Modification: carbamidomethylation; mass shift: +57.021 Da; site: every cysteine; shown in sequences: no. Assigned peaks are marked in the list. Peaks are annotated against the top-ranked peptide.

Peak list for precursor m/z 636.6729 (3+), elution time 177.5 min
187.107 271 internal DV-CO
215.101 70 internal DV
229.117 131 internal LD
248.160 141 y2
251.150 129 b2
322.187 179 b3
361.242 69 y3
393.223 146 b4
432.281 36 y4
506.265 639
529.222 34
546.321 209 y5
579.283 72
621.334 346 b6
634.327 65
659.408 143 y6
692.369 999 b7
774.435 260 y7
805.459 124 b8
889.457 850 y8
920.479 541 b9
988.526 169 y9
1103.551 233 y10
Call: IHAALDALDVDDINALTK
Certainty: 99%
Molecular formula: C83H138N22O29
Error: -1.6 ppm
Matched intensity: 86%
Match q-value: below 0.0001
Protein match: Phosphoenolpyruvate synthase (ppsA, Q88L53)
Protein positions: 64-81
Protein's organism: Pseudomonas putida

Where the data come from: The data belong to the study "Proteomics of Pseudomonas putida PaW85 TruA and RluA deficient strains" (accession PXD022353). The material is from Pseudomonas putida KT2440. Sample conditions: strain: PaW85 (KT2440 isogenic); material: whole cells; genotype: rluA deletion; medium: M9 glucose + casamino acids; time: mid-log phase. Protease: trypsin. The mass spectrometer used for acquisition was LTQ Orbitrap XL.